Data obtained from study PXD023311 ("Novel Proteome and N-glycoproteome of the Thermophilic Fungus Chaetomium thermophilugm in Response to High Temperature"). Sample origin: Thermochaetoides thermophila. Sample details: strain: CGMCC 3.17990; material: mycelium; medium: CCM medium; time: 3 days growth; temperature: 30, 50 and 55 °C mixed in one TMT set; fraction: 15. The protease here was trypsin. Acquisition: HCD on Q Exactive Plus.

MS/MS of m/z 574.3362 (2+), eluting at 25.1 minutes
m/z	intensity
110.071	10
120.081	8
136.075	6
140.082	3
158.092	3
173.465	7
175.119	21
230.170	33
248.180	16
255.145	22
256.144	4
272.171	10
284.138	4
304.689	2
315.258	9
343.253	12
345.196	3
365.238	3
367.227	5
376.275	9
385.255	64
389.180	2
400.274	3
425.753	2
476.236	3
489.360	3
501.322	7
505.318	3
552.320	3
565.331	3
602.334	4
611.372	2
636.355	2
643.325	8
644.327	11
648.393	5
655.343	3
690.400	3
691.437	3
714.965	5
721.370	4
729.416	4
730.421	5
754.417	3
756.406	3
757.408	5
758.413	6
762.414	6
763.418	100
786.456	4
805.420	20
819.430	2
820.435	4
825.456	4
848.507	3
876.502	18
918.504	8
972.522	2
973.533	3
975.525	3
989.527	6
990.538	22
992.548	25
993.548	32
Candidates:
* (tmt)-IGTFDLPR	firm
Chemical formula: C50[13C]4H87N12[15N]O14 | Theoretical neutral mass: 1146.6600 Da | Matched intensity: 55% | Cleavages seen: 7 of 7 | Source protein: Selenoprotein O (CTHT_0006020, G0RYA7) | Organism: Chaetomium thermophilum | Residues the ladder does not order: none
Interpreted peaks:
- 120.081: F immonium
- 158.092: y1-NH3
- 175.119: y1
- 230.170: tag ion
- 255.145: y2-NH3
- 272.171: y2
- 315.258: a1
- 343.253: b1
- 385.255: y3
- 400.274: b2
- 501.322: b3
- 565.331: prec-H2O++
- 648.393: b4
- 763.418: b5
- 805.420: y7
- 848.507: a6
- 876.502: b6